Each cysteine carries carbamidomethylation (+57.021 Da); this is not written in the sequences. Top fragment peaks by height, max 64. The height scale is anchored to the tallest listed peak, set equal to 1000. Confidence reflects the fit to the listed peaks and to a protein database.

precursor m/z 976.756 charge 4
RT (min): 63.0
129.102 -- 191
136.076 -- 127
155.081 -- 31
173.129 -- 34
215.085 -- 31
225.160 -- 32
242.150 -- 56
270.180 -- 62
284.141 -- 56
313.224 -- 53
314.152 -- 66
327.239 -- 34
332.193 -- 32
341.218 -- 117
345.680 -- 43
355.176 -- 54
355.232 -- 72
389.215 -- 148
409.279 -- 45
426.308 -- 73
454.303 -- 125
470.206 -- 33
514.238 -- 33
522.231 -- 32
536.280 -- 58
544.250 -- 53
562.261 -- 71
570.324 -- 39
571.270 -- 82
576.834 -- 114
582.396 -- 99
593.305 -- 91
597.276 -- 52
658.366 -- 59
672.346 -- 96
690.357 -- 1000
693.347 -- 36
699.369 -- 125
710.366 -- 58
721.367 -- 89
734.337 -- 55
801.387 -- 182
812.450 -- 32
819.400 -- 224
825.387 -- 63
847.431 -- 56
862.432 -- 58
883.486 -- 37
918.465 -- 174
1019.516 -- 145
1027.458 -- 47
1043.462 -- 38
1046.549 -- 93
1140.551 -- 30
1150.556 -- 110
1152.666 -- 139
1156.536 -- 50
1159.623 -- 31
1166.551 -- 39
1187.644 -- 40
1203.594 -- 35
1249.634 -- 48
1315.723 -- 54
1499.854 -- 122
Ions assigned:
* 332.19 = y3 +GQK
* 389.22 = y4 +G
* 536.28 = y5 +F
* 593.31 = y6 +G
* 690.36 = y7 +P
* 345.68 = y7 2+
* 819.40 = y8 +E
* 918.47 = y9 +V
* 1019.52 = y10 +T
* 1150.56 = y11 +M
* 1249.63 = y12 +V
* 270.18 = b3 +VGL
* 341.22 = b4 +A
* 454.30 = b5 +I
* 582.40 = b6 +K
* 1152.67 = b12
* 576.83 = b12 2+
* 1315.72 = b13 +Y
* 658.37 = b13 2+
* 1499.85 = b15 +LA
* 801.39 = y8-H2O
* 883.49 = b17-NH3 2+
* 129.10 = a2
* 313.22 = a4
* 426.31 = a5
* 155.08 = int. PG
* 242.15 = int. QI
* 284.14 = int. PW
* 355.18 = int. APW
* 355.23 = int. GLAI
* 544.25 = int. PGFGGQ
* 571.27 = int. PGTSVE
* 597.28 = int. PWANQ
* 710.37 = int. PWANQI
* 136.08 = Imm-Y
First choice: VGLAIKPGTSVEYLAPWANQIDM(+15.99)ALVMTVEPGFGGQK - 85%
Chemical formula: C177H279N43O52S2
Explained intensity: 74%
Bonds covered: 17 of 36
Protein match: Ribulose-phosphate 3-epimerase (RPE, Q96AT9)
Protein positions: 115-151
Observed mass: 3902.995 Da
Order taken from the database: V1-L3, P7-E12, L14-A15, P16-L25, G35-K37

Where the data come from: The sample was prepared from Homo sapiens. Protein digestion was performed with trypsin. How were the ions fragmented? By HCD.